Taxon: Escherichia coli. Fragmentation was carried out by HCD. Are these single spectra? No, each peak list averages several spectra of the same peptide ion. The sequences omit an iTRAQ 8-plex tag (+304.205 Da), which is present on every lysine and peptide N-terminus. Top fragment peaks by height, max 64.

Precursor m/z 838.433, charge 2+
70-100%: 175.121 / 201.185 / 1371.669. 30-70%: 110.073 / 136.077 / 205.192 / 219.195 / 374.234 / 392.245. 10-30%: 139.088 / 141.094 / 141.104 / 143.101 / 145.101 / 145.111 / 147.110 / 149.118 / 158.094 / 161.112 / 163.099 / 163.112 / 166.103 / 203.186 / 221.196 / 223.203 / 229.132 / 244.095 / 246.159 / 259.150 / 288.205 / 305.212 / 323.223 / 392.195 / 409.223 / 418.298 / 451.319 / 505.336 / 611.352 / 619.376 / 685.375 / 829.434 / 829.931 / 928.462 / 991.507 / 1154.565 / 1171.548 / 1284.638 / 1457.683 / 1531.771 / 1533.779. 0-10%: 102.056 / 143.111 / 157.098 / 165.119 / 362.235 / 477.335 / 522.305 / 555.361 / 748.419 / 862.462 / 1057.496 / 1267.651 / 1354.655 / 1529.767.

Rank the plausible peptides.
SINENEYLYAR
Estimated confidence: 0.99

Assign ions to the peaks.
* 175.121 = y1
* 136.077 = Imm-Y
* 392.245 = b1
* 1171.548 = y9
* 685.375 = y5
* 1284.638 = y10
* 928.462 = y7
* 158.094 = y1-NH3
* 991.507 = b6
* 305.212 = intact tag
* 1154.565 = b7
* 829.931 = precursor-NH3++
* 619.376 = b3
* 409.223 = y3
* 246.159 = y2
* 229.132 = y2-NH3
* 392.195 = y3-NH3
* 505.336 = b2
* 829.434 = precursor-H2O++
* 1057.496 = y8
* 1267.651 = b8
* 748.419 = b4
* 522.305 = y4
* 862.462 = b5
* 102.056 = Imm-E
* 477.335 = a2

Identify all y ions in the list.
y1, y2, y3, y4, y5, y7, y8, y9 and y10.

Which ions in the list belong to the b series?
b1, b2, b3, b4, b5, b6, b7 and b8.